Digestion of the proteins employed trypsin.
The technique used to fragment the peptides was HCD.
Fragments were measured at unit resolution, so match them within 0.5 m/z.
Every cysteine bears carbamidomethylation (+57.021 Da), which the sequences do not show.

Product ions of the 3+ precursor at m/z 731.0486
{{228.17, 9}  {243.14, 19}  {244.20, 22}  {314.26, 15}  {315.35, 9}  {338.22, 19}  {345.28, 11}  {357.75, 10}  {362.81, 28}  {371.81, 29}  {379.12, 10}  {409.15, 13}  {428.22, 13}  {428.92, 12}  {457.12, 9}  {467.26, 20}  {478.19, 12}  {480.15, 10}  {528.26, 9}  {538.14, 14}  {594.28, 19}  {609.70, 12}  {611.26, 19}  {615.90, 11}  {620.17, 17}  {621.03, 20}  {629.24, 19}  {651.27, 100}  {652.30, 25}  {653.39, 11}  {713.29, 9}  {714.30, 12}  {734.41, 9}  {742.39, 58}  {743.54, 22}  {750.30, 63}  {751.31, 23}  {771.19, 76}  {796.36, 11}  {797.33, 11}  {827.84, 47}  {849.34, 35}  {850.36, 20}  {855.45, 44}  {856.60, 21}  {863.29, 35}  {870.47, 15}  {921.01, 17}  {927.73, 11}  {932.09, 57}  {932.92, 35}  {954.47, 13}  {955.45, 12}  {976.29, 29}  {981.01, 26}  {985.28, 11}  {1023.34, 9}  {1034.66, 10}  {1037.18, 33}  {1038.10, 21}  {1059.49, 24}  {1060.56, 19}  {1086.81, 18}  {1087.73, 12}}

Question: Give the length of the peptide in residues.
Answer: A total of 20 residues.

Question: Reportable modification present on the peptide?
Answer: Yes; cyclisation to pyroglutamate on the N-terminus.

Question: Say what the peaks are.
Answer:
244.20: y2
338.22: b3
345.28: y3
467.26: b4
538.14: b5
651.27: b6
652.30: b6 13C
742.39: y13++
771.19: y14++
827.84: y15++
855.45: y8-NH3
856.60: y8-NH3 13C
863.29: y16++
927.73: y17++
1023.34: b19++

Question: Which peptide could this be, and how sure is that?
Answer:
1. (pyro)-QILEAIGEDPNREGLLDTPK (near certain, 99%)

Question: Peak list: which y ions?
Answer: y2, y3, y13, y14, y15, y16 and y17.

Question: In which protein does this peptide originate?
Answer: GTP cyclohydrolase 1 (folE, P19465), residues 15 to 34.

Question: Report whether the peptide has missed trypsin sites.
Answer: The enzyme failed to cut after R12, giving a count of 1.

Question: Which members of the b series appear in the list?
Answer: b3, b4, b5, b6 and b19.